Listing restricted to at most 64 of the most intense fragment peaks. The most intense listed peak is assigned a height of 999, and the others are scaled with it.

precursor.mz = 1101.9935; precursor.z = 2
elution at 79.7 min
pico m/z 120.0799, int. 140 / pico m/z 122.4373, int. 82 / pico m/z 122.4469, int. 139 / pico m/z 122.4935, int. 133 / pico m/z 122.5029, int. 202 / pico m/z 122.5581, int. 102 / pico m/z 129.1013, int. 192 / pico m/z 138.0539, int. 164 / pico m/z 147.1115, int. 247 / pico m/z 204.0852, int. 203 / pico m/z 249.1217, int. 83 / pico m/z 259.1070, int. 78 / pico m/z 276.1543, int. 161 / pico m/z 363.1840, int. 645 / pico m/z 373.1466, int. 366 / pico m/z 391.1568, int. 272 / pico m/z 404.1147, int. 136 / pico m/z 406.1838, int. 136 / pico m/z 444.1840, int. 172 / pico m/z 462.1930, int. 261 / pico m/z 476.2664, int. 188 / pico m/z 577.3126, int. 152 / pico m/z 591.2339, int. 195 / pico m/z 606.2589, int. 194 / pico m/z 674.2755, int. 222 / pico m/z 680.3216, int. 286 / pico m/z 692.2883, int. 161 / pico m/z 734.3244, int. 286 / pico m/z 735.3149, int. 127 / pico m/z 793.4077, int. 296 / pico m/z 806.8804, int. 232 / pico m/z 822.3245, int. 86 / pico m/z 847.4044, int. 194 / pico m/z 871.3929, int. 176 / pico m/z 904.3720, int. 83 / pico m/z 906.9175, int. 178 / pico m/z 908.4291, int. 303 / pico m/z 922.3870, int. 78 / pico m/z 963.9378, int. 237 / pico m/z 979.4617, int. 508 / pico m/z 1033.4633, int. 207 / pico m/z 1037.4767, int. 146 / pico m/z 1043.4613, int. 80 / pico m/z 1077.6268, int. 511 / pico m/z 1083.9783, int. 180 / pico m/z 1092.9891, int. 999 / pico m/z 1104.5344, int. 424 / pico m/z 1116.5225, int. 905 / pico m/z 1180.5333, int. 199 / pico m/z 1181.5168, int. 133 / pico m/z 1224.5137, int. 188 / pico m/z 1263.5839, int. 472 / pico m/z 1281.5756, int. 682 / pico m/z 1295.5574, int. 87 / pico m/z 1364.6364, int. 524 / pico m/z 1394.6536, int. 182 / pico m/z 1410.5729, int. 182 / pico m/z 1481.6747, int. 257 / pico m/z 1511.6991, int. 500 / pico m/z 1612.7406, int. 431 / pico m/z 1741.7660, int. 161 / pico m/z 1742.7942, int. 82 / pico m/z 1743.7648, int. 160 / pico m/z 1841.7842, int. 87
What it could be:
#1 EFNAETFTFHADICTLSEK 99%
Molecular formula: C98H143N23O33S; Calculated monoisotopic mass: 2201.9939 Da; Mass error: -9.7 ppm; Matched intensity: 66%; Bond coverage: 18 of 18; Source protein: Albumin (ALB, P02768); Residues: 525-543; Precursor neutral mass: 2201.972 Da; Order not shown by the fragments: none
Identified fragments:
pico m/z 120.0799, int. 140 <F immonium> / pico m/z 122.4373, int. 82 <n/a> / pico m/z 122.4469, int. 139 <n/a> / pico m/z 122.4935, int. 133 <n/a> / pico m/z 122.5029, int. 202 <n/a> / pico m/z 122.5581, int. 102 <n/a> / pico m/z 129.1013, int. 192 <y1-H2O> / pico m/z 138.0539, int. 164 <n/a> / pico m/z 147.1115, int. 247 <y1> / pico m/z 204.0852, int. 203 <n/a> / pico m/z 249.1217, int. 83 <a2> / pico m/z 259.1070, int. 78 <b2-H2O> / pico m/z 276.1543, int. 161 <y2> / pico m/z 363.1840, int. 645 <y3> / pico m/z 373.1466, int. 366 <b3-H2O> / pico m/z 391.1568, int. 272 <b3> / pico m/z 404.1147, int. 136 <n/a> / pico m/z 406.1838, int. 136 <n/a> / pico m/z 444.1840, int. 172 <b4-H2O> / pico m/z 462.1930, int. 261 <b4> / pico m/z 476.2664, int. 188 <y4> / pico m/z 577.3126, int. 152 <y5> / pico m/z 591.2339, int. 195 <b5> / pico m/z 606.2589, int. 194 <n/a> / pico m/z 674.2755, int. 222 <b6-H2O> / pico m/z 680.3216, int. 286 <y6> / pico m/z 692.2883, int. 161 <b6> / pico m/z 734.3244, int. 286 <n/a> / pico m/z 735.3149, int. 127 <n/a> / pico m/z 793.4077, int. 296 <y7> / pico m/z 806.8804, int. 232 <y14^2> / pico m/z 822.3245, int. 86 <b7-NH3> / pico m/z 847.4044, int. 194 <n/a> / pico m/z 871.3929, int. 176 <y15^2> / pico m/z 904.3720, int. 83 <n/a> / pico m/z 906.9175, int. 178 <y16^2> / pico m/z 908.4291, int. 303 <y8> / pico m/z 922.3870, int. 78 <b8-H2O> / pico m/z 963.9378, int. 237 <y17^2> / pico m/z 979.4617, int. 508 <y9> / pico m/z 1033.4633, int. 207 <n/a> / pico m/z 1037.4767, int. 146 <y18^2> / pico m/z 1043.4613, int. 80 <n/a> / pico m/z 1077.6268, int. 511 <n/a> / pico m/z 1083.9783, int. 180 <n/a> / pico m/z 1092.9891, int. 999 <p-H2O^2> / pico m/z 1104.5344, int. 424 <n/a> / pico m/z 1116.5225, int. 905 <y10> / pico m/z 1180.5333, int. 199 <n/a> / pico m/z 1181.5168, int. 133 <n/a> / pico m/z 1224.5137, int. 188 <b10> / pico m/z 1263.5839, int. 472 <y11> / pico m/z 1281.5756, int. 682 <n/a> / pico m/z 1295.5574, int. 87 <b11> / pico m/z 1364.6364, int. 524 <y12> / pico m/z 1394.6536, int. 182 <n/a> / pico m/z 1410.5729, int. 182 <b12> / pico m/z 1481.6747, int. 257 <n/a> / pico m/z 1511.6991, int. 500 <y13> / pico m/z 1612.7406, int. 431 <y14> / pico m/z 1741.7660, int. 161 <y15> / pico m/z 1742.7942, int. 82 <n/a> / pico m/z 1743.7648, int. 160 <n/a> / pico m/z 1841.7842, int. 87 <n/a>

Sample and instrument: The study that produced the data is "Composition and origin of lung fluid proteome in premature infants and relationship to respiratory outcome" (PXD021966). Origin (species): Homo sapiens. Experimental condition: material: tracheal aspirate; clinical group: intubated premature infant with lung injury. The digesting enzyme was trypsin. Run on Q Exactive, fragmented with HCD.